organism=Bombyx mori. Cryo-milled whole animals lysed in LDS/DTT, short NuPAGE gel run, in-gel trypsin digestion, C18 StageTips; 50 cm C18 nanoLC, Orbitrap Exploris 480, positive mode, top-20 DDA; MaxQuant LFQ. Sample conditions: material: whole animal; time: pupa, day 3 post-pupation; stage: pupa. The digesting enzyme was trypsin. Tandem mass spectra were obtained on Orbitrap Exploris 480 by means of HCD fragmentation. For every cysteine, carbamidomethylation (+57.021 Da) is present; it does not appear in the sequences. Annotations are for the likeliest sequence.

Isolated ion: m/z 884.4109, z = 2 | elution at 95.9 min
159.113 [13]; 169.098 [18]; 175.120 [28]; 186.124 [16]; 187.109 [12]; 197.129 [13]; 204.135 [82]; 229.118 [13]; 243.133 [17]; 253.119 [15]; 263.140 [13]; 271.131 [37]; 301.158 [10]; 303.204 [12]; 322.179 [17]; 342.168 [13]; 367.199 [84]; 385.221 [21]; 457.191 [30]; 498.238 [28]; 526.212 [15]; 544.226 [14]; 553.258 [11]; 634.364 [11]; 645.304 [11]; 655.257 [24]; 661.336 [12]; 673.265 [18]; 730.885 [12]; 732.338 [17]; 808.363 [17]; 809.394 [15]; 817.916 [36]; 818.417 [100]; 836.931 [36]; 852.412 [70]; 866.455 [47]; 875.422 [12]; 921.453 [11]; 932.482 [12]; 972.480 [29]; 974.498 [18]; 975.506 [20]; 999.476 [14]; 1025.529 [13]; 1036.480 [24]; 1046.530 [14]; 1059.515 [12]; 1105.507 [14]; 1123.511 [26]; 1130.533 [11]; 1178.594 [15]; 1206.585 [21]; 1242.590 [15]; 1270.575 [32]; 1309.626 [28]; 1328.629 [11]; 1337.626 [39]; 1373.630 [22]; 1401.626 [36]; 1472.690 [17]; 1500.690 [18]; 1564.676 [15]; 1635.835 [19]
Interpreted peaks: nothing assigned
Putative peptide: unknown